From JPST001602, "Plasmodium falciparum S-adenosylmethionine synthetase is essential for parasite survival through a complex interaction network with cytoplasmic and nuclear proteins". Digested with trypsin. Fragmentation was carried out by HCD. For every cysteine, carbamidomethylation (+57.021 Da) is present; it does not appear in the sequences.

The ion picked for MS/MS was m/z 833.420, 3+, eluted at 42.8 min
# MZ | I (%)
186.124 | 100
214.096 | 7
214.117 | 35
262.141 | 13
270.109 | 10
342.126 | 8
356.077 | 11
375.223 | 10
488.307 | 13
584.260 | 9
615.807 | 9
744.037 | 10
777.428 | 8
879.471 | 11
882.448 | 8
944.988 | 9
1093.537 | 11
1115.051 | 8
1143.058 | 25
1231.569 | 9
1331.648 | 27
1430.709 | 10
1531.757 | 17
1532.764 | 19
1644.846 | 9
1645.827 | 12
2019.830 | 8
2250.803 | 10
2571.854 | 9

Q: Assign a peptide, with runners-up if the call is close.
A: NVGPDEELITVTHEDVFDLLDK - 99%

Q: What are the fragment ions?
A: {"a2": 186.124, "b2": 214.117, "y11": 1331.648, "y20^2+": 1143.058, "y13 iso1": 1532.764, "y13": 1531.757, "y2": 262.141, "y4": 488.307, "y15^2+": 879.471, "y9": 1093.537, "int. GPD": 270.109, "y12": 1430.709, "y3": 375.223, "y14": 1644.846, "y10^2+": 615.807, "int. PDE": 342.126}

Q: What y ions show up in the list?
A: y2, y3, y4, y9, y10, y11, y12, y13, y14, y15 and y20.